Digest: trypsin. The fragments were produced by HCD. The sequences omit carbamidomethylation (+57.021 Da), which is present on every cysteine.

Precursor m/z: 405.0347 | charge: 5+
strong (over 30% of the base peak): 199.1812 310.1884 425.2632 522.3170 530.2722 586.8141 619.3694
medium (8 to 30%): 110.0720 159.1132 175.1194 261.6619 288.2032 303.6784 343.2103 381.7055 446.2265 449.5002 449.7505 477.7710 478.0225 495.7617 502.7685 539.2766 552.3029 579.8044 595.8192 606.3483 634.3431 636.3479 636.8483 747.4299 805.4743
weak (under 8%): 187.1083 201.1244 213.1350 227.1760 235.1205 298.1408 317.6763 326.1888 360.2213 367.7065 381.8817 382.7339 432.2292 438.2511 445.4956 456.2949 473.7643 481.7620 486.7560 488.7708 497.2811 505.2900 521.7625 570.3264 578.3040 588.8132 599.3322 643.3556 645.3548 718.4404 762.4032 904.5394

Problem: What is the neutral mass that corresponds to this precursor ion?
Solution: The expression (m/z − 1.00728) × 5 evaluates to 2020.137 Da.

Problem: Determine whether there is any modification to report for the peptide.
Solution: Nope.

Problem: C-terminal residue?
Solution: R, arginine.

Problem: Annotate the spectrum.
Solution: 175.1194 -> y1+ +R | 288.2032 -> y2+ +L | 425.2632 -> y3+ +H | 213.1350 -> y3++ | 522.3170 -> y4+ +P | 261.6619 -> y4++ | 619.3694 -> y5+ +P | 310.1884 -> y5++ | 718.4404 -> y6+ +V | 805.4743 -> y7+ +S | 904.5394 -> y8+ +V | 227.1760 -> b2+ +LL | 505.2900 -> y4-NH3+ | 643.3556 -> b12-H2O++ | 199.1812 -> a2+ | 159.1132 -> internal SV-CO | 187.1083 -> internal SV | 201.1244 -> internal LS | 235.1205 -> internal PH | 343.2103 -> internal SVR | 456.2949 -> internal LSVR | 110.0720 -> immonium H

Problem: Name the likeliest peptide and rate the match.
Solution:
1. LLSVRPGHQEVSVPPHLR | almost certain

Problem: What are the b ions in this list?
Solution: b2.